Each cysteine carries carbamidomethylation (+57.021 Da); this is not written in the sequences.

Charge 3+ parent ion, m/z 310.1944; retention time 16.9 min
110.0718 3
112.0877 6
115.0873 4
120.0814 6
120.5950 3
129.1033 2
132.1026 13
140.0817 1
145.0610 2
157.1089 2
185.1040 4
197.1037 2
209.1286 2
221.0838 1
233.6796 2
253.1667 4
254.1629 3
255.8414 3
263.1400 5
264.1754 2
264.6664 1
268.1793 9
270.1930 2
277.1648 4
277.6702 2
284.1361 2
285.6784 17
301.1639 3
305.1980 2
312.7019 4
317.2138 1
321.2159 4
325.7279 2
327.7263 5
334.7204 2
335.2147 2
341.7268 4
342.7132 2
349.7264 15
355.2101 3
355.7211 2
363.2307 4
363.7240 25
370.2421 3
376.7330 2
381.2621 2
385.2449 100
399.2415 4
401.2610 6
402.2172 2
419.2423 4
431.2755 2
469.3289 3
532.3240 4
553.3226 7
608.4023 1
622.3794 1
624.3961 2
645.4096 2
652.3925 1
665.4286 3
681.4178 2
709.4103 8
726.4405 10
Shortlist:
  SGRLRVGAL (confident, 99%)
Mods: none | Precursor error: -0.0 ppm | Explained intensity: 30% | Cleavages seen: 6 of 8 | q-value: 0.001 | Protein's organism: Homo sapiens | Precursor neutral mass: 927.561 Da
Matched peaks:
imm. R-17 112.0877
y1 132.1026
b2 145.0610
b5-17^2 277.1648
b3-17 284.1361
b5^2 285.6784
b3 301.1639
b6^2 335.2147
b7-17^2 355.2101
b7^2 363.7240
b8^2 399.2415
b5-17 553.3226
b6-17 652.3925
b7-17 709.4103
b7 726.4405

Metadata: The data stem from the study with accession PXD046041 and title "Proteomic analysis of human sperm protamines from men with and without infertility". Source species: Homo sapiens. Protein digestion was performed with chymotrypsin. These spectra were measured on Orbitrap Fusion Lumos.